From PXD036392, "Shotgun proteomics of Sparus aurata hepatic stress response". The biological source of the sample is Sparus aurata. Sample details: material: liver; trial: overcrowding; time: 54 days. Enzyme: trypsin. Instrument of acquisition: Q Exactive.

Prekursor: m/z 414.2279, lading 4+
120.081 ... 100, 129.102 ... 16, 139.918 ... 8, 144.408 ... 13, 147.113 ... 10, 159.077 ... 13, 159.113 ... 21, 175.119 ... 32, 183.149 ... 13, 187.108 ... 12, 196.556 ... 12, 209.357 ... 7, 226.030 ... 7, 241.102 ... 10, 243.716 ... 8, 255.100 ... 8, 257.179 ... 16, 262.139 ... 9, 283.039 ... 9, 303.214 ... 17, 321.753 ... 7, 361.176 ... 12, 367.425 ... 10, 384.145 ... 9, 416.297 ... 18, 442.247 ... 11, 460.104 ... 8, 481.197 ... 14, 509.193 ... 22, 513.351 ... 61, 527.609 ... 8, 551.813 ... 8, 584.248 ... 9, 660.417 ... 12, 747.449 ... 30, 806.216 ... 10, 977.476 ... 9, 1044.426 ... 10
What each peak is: immonium F at 120.081; internal SV-CO at 159.113; y1 at 175.119; internal SV at 187.108; b4^2 at 255.100; y4^2 at 257.179; y2 at 303.214; b6^2 at 361.176; y3 at 416.297; a4 at 481.197; b4 at 509.193; y4 at 513.351; y5 at 660.417; y6 at 747.449
Proposed sequence: PC[+57.0215]NHVLSVSFPIKR
Probability correct: 99%
Mods: carbamidomethylation on C2
Calculated monoisotopic mass: 1652.8821 Da
Precursor error: +0.2 ppm
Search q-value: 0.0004
Precursor neutral mass: 1652.882 Da
Stretches of unproven order: P1-H4, V5-L6, S7-V8